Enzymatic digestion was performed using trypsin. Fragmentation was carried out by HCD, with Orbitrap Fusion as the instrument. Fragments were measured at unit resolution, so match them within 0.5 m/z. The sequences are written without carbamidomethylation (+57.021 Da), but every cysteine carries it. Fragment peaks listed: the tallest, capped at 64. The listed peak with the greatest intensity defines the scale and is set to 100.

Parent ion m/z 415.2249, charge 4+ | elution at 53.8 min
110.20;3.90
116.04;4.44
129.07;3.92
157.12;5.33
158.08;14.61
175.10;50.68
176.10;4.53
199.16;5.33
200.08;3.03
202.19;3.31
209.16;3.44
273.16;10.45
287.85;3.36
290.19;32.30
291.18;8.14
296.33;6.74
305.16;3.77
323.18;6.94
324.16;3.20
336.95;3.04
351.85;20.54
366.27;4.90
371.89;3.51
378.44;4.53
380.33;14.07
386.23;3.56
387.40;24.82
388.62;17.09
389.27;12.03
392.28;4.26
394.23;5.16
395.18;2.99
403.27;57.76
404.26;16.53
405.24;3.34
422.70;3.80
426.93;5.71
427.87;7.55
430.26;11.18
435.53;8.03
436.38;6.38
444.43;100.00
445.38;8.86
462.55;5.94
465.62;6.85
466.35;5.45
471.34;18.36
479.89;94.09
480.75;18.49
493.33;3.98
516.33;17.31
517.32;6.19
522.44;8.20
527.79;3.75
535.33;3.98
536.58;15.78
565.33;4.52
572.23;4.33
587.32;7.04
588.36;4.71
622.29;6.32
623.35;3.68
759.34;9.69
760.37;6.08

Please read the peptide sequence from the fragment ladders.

The precursor, m/z 415.2249 with charge state 4+, has neutral mass 1656.870 Da.

Starting from water plus a proton (19.018), the y series reads from the C-terminus:
y1 175.10: +156.08 = R
y2 290.19: +115.09 = D
y3 403.27: +113.08 = L/I
y4 516.33: +113.06 = L/I
y5 587.32: +70.99 = A
Interval from the last y ion to the full peptide (MH+): 1070.56 = a gap that this step does not resolve

The b series goes from the N-terminus, and its starting value is a proton (1.007):
b(n) 323.18: +322.17 = a gap that this step does not resolve
b(n) 394.23: +71.05 = A
b(n) 493.33: +99.10 = V
b(n) 622.29: +128.96 = E
b(n) 759.34: +137.05 = H

Across the two ladders, b 759.34 to the complement of y 587.32: 312.23 = maybe R + R

Result: [gap 322.17]AVEH[gap 312.23]ALLDR, incomplete where a mass is shown. Read L as L or I.

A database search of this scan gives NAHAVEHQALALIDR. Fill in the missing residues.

Gap 322.17 -> NAH (322.139)
Gap 312.23 -> QAL (312.180)
The whole peptide comes to 1656.870 Da, against 1656.870 measured.

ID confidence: 99%
Assignments: 175.10 is y1+, 290.19 is y2+, 403.27 is y3+, 516.33 is y4+, 587.32 is y5+, 389.27 is y10+++, 323.18 is b3+, 394.23 is b4+, 493.33 is b5+, 622.29 is b6+, 759.34 is b7+, 380.33 is b7++, 444.43 is b8++, 479.89 is b9++, 536.58 is b10++, 157.12 is y1-H2O+, 273.16 is y2-NH3+, 305.16 is b3-H2O+, 158.08 is a2+ or y1-NH3+, 404.26 is y3+ 13C, 517.32 is y4+ 13C, 760.37 is b7+ 13C